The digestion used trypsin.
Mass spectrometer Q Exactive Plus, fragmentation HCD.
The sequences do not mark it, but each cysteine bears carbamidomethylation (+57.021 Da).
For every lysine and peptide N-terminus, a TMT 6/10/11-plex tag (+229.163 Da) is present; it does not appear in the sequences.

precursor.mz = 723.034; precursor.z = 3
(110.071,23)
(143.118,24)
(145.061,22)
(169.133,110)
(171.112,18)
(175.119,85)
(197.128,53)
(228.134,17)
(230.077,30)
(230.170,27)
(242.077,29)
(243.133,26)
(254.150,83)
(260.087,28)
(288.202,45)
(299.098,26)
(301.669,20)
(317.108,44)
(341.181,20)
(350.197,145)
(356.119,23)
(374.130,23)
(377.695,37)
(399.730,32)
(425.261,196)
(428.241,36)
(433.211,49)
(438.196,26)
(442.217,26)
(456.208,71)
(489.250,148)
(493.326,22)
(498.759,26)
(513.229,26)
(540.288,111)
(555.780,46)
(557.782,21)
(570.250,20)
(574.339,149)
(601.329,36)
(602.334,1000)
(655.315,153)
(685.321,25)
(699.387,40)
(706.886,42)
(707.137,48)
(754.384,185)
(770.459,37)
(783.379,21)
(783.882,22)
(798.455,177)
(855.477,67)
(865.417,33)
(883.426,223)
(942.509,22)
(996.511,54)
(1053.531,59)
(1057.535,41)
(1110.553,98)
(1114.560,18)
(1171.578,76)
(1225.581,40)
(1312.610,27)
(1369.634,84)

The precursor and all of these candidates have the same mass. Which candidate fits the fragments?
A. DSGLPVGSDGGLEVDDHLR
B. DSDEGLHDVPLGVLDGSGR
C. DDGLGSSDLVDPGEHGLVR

The answer is A. Matching the b and y ions to the spectrum gives 28 for A, 1 for B and 1 for C.

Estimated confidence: 0.99
Labelled peaks: 602.334 = b4, 883.426 = y7, 425.261 = y3, 754.384 = y6, 798.455 = b6, 655.315 = y5, 574.339 = a4, 489.250 = b3, 540.288 = y4, 169.133 = int(PV-CO), 1110.553 = y10, 175.119 = y1, 1369.634 = y13, 254.150 = int(PVG), 1171.578 = b11, 456.208 = int(PVGSD), 855.477 = b7, 1053.531 = y9, 996.511 = y8, 197.128 = int(PV), 433.211 = y7-H2O++, 555.780 = y10++, 288.202 = y2, 317.108 = int(GSDG), 1057.535 = b9, 1225.581 = y11, 699.387 = b5, 377.695 = y6++, 770.459 = a6, 865.417 = y7-H2O, 230.077 = int(DGG), 242.077 = int(GSD-H2O), 260.087 = int(GSD), 230.170 = intact tag, 1312.610 = y12, 243.133 = int(LE), 513.229 = int(PVGSDG), 498.759 = y8++, 442.217 = y7++, 685.321 = y13++, 143.118 = int(GL-CO), 110.071 = imm(H), 783.882 = y15++ M+1, 942.509 = b8, 145.061 = int(SG), 783.379 = y15++, 341.181 = int(PVGS), 1114.560 = b10, 171.112 = int(GL), 228.134 = int(GGL)